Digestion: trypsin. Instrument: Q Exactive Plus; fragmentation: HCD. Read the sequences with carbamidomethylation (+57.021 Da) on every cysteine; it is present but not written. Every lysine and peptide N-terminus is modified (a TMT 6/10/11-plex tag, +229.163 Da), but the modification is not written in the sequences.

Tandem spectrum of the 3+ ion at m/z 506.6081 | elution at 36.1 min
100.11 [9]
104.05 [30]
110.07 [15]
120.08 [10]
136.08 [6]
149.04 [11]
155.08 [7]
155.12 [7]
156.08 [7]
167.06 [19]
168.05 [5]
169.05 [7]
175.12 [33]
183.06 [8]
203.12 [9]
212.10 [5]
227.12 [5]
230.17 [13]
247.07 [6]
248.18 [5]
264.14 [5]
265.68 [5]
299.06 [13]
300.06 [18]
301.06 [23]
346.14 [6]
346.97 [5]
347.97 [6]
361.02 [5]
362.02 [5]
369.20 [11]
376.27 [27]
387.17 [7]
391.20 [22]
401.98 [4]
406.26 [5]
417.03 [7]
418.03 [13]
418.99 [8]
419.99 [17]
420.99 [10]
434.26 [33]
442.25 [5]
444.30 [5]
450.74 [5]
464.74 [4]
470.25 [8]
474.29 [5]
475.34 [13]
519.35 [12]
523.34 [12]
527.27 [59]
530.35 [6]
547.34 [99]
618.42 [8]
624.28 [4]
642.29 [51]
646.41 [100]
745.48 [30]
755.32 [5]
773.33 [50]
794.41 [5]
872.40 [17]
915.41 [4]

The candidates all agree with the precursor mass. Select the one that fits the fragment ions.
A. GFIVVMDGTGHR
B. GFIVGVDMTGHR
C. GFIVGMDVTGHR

A (GFIVVMDGTGHR).

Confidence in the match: 0.99
Explained peaks: 104.05 is immonium M, 110.07 is immonium H, 120.08 is immonium F, 175.12 is y1, 230.17 is intact tag, 247.07 is internal MD, 264.14 is y5^2, 346.14 is internal VMD, 369.20 is y3, 387.17 is y7^2, 406.26 is a2, 434.26 is b2, 470.25 is y4, 519.35 is a3, 527.27 is y5, 547.34 is b3, 618.42 is a4, 624.28 is y6-H2O, 642.29 is y6, 646.41 is b4, 745.48 is b5, 755.32 is y7-H2O, 773.33 is y7, 872.40 is y8